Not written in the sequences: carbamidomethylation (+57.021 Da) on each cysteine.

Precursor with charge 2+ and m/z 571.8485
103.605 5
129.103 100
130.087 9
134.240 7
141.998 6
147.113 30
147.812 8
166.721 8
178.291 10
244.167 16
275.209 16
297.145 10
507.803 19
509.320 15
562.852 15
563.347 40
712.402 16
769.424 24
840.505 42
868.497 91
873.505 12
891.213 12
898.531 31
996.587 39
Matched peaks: y1-18 = 129.103 | y1-17 = 130.087 | y1 = 147.113 | y2 = 275.209 | b6 = 712.402 | b7 = 769.424 | b8 = 868.497 | y8 = 873.505 | b9 = 996.587
Possible sequences:
#1 LRAEIEGVKK | 99%
Mods: none; Molecular formula: C50H91N15O15; Precursor mass error: +0.5 ppm; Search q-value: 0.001; Source protein: Keratin, type II cytoskeletal 3 (KRT3, P12035); Position in protein: 428-437

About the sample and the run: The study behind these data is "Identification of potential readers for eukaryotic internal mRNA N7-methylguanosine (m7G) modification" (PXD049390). Biological source: Homo sapiens. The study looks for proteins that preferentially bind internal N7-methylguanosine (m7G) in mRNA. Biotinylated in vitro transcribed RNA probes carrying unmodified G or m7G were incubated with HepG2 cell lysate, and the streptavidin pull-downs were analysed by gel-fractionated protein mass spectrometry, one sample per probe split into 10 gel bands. Sample conditions: strain: HepG2; material: cell lysate; extract: biotinylated RNA probe streptavidin pull-down; fraction: gel band 09. enzyme=trypsin. Instrument for these spectra: Orbitrap Fusion Lumos.